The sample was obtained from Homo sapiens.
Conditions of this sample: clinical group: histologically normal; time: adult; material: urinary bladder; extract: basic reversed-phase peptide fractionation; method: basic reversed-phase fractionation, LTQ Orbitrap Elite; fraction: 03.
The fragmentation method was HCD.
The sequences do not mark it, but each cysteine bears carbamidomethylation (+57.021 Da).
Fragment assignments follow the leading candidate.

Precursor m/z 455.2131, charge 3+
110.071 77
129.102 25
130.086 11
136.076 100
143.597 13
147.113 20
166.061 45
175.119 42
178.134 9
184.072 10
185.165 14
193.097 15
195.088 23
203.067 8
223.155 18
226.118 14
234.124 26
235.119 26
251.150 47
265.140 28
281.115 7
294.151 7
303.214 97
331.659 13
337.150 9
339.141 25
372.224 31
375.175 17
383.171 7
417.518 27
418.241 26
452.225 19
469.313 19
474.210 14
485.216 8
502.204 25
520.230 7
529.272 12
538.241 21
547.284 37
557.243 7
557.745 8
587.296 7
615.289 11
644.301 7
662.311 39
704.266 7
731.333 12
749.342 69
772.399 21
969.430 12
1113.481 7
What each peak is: {"110.071": "imm H", "129.102": "y1-H2O", "130.086": "y1-NH3", "136.076": "imm Y", "143.597": "y2-NH3^2", "147.113": "y1", "195.088": "HG internal", "203.067": "SD internal", "223.155": "a2", "251.150": "b2", "265.140": "y4-H2O^2", "303.214": "y2", "331.659": "y5^2", "339.141": "HGSG internal", "375.175": "y6^2", "417.518": "y11^3", "418.241": "y3", "452.225": "b5", "485.216": "y8^2", "529.272": "y4-H2O", "547.284": "y4", "557.243": "y10^2", "557.745": "y10^2 iso1", "587.296": "a6", "615.289": "b6", "644.301": "y5-H2O", "662.311": "y5", "731.333": "y6-H2O", "749.342": "y6", "969.430": "y8", "1113.481": "y10"}
Best match: IHGSGYSDEDRK (firm, 99%)
Modifications: none | Formula: C56H86N18O22 | Calculated mass: 1362.6164 Da | Protein: Guanine nucleotide-binding protein subunit alpha-14 (GNA14, O95837) | Species: Homo sapiens | Measured neutral mass: 1362.617 Da | Residues whose order the peaks leave open: G3-S4